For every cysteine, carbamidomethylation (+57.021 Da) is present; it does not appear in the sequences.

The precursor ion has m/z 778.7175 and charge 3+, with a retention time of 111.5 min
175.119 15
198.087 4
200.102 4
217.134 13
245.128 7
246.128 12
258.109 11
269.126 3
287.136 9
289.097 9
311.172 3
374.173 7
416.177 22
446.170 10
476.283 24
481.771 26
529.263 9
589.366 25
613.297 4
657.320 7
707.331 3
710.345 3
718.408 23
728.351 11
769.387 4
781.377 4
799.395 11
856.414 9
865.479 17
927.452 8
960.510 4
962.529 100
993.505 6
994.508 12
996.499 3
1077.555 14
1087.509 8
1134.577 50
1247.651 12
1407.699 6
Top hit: SAQEIQAAGACIGDPFEISTIR
Est. probability: 0.99
PTMs: only the fixed ones
Elemental formula: C99H160N28O35S
Theoretical neutral mass: 2333.1322 Da
Error: -0.6 ppm
Share of listed intensity explained: 88%
Bond coverage: 17 of 21
Observed mass: 2333.131 Da
Marked peaks: 175.119 is y1; 476.283 is y4; 589.366 is y5; 718.408 is y6; 865.479 is y7; 962.529 is y8; 481.771 is y8++; 1077.555 is y9; 1134.577 is y10; 1247.651 is y11; 1407.699 is y12; 287.136 is b3; 416.177 is b4; 529.263 is b5; 657.320 is b6; 728.351 is b7; 799.395 is b8; 856.414 is b9; 927.452 is b10; 269.126 is b3-H2O; 710.345 is b7-H2O; 781.377 is b8-H2O; 200.102 is int AQ; 217.134 is int PF-CO; 245.128 is int PF; 258.109 is int QE; 289.097 is int GAC; 374.173 is int PFE; 446.170 is int CIGD

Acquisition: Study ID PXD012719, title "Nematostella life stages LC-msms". The sample material stems from Nematostella vectensis. The protein sample was treated with trypsin for digestion. The spectra come from Q Exactive, and fragmentation was by HCD.